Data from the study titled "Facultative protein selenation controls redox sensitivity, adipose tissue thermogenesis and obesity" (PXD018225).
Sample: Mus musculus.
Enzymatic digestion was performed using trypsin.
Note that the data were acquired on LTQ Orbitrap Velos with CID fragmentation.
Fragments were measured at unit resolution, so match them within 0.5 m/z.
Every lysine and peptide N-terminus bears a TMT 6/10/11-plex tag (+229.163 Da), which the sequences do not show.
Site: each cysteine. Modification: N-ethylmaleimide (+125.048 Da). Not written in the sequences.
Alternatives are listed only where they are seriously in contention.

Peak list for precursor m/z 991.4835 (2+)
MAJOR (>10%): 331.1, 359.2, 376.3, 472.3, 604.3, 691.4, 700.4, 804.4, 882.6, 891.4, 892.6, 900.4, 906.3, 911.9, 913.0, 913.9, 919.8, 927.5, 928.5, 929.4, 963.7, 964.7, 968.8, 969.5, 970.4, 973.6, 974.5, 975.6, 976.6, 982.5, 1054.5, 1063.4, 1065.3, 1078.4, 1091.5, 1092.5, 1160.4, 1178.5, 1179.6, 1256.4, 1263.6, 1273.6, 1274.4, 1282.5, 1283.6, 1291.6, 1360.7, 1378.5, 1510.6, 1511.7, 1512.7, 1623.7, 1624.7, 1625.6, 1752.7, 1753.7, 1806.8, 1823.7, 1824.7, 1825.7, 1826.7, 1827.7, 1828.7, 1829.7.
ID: EICCYSISCK
Estimated confidence: 0.99
Modifications: only the fixed ones
Theoretical neutral mass: 1980.9401 Da
Backbone bonds with an ion: 9 of 9
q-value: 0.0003
Observed mass: 1980.952 Da
Order taken from the database: none
Assigned peaks: 331.1 a1; 359.2 b1; 376.3 y1; 472.3 b2; 604.3 y2; 691.4 y3; 700.4 b3; 804.4 y4; 891.4 y5; 892.6 y5 M+1; 900.4 a4; 928.5 b4; 929.4 b4 M+1; 982.5 precursor-H2O(2+); 1054.5 y6; 1091.5 b5; 1092.5 b5 M+1; 1160.4 b6-H2O; 1178.5 b6; 1179.6 b6 M+1; 1263.6 a7; 1273.6 b7-H2O; 1274.4 b7-H2O M+1; 1282.5 y7; 1283.6 y7 M+1; 1291.6 b7; 1360.7 b8-H2O; 1378.5 b8; 1510.6 y8; 1511.7 y8 M+1; 1623.7 y9; 1624.7 y9 M+1